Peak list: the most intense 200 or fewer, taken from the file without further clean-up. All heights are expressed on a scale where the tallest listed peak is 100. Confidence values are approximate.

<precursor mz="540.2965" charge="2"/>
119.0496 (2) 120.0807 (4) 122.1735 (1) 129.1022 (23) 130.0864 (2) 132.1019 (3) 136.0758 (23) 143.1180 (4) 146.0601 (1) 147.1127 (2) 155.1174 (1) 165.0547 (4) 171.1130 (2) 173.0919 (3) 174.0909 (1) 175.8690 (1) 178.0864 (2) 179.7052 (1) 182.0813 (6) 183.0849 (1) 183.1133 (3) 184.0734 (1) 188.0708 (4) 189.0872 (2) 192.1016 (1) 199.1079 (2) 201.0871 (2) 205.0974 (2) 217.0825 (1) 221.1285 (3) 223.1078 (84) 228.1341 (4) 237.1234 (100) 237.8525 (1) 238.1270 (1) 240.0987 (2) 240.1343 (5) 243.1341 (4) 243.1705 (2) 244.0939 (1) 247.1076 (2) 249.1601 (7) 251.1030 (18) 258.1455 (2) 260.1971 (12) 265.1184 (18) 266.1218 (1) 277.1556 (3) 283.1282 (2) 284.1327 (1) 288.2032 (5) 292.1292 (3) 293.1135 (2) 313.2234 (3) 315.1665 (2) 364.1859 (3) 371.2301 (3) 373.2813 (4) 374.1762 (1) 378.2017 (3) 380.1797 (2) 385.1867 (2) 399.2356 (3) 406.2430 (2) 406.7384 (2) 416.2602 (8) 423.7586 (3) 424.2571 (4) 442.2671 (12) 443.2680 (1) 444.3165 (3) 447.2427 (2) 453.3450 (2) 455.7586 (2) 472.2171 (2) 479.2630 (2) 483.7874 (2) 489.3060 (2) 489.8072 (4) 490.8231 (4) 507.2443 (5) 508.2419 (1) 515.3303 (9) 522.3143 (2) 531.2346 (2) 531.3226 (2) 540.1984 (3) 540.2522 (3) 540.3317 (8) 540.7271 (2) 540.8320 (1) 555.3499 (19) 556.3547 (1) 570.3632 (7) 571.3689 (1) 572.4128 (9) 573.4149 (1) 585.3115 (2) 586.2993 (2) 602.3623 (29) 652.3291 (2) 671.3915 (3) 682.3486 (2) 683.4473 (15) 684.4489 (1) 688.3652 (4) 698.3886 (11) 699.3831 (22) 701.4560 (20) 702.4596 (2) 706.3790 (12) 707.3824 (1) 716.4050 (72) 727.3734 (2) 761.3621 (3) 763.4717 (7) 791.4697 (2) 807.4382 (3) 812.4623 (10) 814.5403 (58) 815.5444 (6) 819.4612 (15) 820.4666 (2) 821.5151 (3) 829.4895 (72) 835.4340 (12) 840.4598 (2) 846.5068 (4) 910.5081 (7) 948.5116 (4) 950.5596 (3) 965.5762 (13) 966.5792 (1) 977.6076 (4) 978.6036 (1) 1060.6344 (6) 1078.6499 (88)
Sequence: SYLNSVQRL
Confidence: near certain
PTMs: none
Matched intensity: 35%
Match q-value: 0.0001
Protein's organism: Homo sapiens
Order not fixed by the main ion series: S1-Y2
Peak assignments: y1 at 132.10; y2 at 288.20; y3 at 416.26; y4 at 515.33; y5 at 602.36; y6 at 716.41; y7 at 829.49; b2 at 251.10; b3 at 364.19; y3-NH3 at 399.24; y6-H2O at 698.39; y6-NH3 at 699.38; y7-NH3 at 812.46; y7-H2O++ at 406.24; y7-NH3++ at 406.74; a2 at 223.11; int. LNS at 315.17; Imm-Y at 136.08
Likely also present: TYLEKAIKI (2+), giving y2 at 260.20; b2 at 265.12; y3 at 373.28; b3 at 378.20; y4 at 444.32; b4 at 507.24; y5 at 572.41; y6 at 701.46; b6 at 706.38; y7 at 814.54; b7 at 819.46; y8 at 977.61

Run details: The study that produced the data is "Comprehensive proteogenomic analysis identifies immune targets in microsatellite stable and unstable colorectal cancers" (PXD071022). The origin of the sample is Homo sapiens. Sample details: material: primary tumor tissue (sigmoid colon); clinical group: colon adenocarcinoma; extract: HLA class I peptides (W6/32 immunoprecipitation). No protease was added before measurement. Instrument used: Orbitrap Ascend.